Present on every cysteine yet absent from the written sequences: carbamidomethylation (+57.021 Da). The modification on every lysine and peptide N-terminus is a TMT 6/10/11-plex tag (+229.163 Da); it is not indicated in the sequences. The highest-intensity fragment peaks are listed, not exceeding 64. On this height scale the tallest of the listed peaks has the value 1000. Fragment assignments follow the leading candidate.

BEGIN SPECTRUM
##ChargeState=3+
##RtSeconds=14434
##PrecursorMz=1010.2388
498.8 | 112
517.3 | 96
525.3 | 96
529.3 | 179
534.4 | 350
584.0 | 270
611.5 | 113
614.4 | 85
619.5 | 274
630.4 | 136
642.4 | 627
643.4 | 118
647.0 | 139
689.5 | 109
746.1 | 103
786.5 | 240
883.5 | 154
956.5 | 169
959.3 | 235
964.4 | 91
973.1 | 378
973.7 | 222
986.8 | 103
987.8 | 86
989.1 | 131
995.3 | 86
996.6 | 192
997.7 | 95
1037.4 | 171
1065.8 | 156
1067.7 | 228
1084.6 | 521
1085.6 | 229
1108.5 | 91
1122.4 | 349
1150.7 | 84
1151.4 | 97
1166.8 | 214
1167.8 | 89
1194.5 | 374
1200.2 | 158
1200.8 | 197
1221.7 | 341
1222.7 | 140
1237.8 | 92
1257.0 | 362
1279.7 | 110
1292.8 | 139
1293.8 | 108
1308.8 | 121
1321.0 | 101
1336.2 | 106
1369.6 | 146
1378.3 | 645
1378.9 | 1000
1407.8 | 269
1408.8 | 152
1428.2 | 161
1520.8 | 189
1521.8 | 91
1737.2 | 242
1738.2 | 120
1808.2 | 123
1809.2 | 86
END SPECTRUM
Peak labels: 1378.3 b28^2+ | 642.4 b4 | 1084.6 y12 | 973.1 b18^2+ | 1194.5 y26^2+ | 1257.0 b25^2+ | 534.4 b9^2+ | 1122.4 b22^2+ | 1221.7 y13 | 584.0 b10^2+ | 1407.8 y15 | 1737.2 b16 | 786.5 y8 | 1085.6 y12 M+1 | 1067.7 b9 | 1166.8 b10 | 996.6 b8 | 1520.8 y16 | 529.3 b3 | 1037.4 b20^2+ | 956.5 y10 | 1428.2 b29^2+ | 1200.2 b24^2+ | 1065.8 b21^2+ | 883.5 b7 | 1408.8 y15 M+1 | 1222.7 y13 M+1 | 1292.8 y14 | 647.0 y14^2+ | 630.4 y6 | 1808.2 b17 | 1308.8 b12 | 1738.2 b16 M+1 | 643.4 b4 M+1 | 611.5 y13^2+ | 1279.7 y28^2+ | 1293.8 y14 M+1 | 1336.2 y29^2+ | 1321.0 b27^2+ | 517.3 y5 | 997.7 b8 M+1 | 1237.8 b11 | 1521.8 y16 M+1 | 1167.8 b10 M+1 | 1809.2 b17 M+1 | 614.4 a4 | 1150.7 b23^2+
Match: ELGLPSGIAVAASLIDAHAGGLGVIGADVR, almost certain, 99%
Modified residues: only the fixed ones
Elemental formula: C131[13C]4H227N36[15N]O41
Calculated mass: 3027.6920 Da
Cleavages seen: 24 of 29
Organism: Rattus norvegicus
Neutral mass: 3027.695 Da
Order taken from the database: P5-G7, S13-L14, A19-G20, G26-A27

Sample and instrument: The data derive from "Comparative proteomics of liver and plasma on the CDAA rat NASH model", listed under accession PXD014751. The sample under study is from Rattus norvegicus. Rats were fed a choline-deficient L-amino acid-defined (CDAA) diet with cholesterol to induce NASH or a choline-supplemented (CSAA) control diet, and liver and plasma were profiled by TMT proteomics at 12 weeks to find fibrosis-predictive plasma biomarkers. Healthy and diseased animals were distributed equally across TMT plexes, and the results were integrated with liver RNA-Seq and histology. Experimental condition: strain: Han Wistar (RjHan:WI); time: 12 weeks on diet; diet: CDAA and CSAA animals mixed in one TMT plex. The proteins underwent trypsin digestion. Run on Orbitrap Fusion Lumos, fragmented with CID. Fragment m/z values are accurate only to about 0.5.